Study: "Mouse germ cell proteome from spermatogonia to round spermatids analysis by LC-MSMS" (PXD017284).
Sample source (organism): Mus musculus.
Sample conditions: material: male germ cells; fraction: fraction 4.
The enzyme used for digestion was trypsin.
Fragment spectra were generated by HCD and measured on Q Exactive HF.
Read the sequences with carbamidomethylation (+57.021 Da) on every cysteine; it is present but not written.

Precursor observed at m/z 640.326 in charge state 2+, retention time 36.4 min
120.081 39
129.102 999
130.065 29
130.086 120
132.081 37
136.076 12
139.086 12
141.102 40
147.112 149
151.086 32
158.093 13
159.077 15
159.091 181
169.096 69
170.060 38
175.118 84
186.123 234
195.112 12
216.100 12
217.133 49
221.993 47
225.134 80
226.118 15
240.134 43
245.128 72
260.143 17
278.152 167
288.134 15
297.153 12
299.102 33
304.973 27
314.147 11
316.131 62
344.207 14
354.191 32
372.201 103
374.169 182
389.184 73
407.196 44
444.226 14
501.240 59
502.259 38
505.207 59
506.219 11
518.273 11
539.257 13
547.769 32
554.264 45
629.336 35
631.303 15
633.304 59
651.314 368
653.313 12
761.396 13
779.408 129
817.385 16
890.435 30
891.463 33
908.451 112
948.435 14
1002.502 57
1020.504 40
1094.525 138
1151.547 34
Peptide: GKWEKPFEMK
Confidence in the match: almost certain
Other possibilities: none in contention
Modifications: none
Matched intensity: 82%
Bond coverage: 8 of 9
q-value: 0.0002
Source protein: Alpha-1-antiproteinase (SERPINA1, P34955)
Location: 214-223
Species: Bos taurus
Neutral mass: 1278.637 Da
Residues whose order the peaks leave open: G1-K2
What each peak is: y1 = 147.112; y2 = 278.152; y3 = 407.196; y4 = 554.264; y5 = 651.314; y6 = 779.408; y7 = 908.451; y8 = 1094.525; y8(2+) = 547.769; b2 = 186.123; b3 = 372.201; b4 = 501.240; b5 = 629.336; b8 = 1002.502; y1-H2O = 129.102; y1-NH3 = 130.086; y2-H2O = 260.143; y3-H2O = 389.184; y5-H2O = 633.304; y6-H2O = 761.396; y7-H2O = 890.435; y8-NH3(2+) = 539.257; b2-NH3 = 169.096; b3-H2O = 354.191; a3 = 344.207; internal PF-CO = 217.133; internal PF = 245.128; internal WE-CO = 288.134; internal WE = 316.131; internal PFE = 374.169; internal PFEM = 505.207; F immonium = 120.081; W immonium = 159.091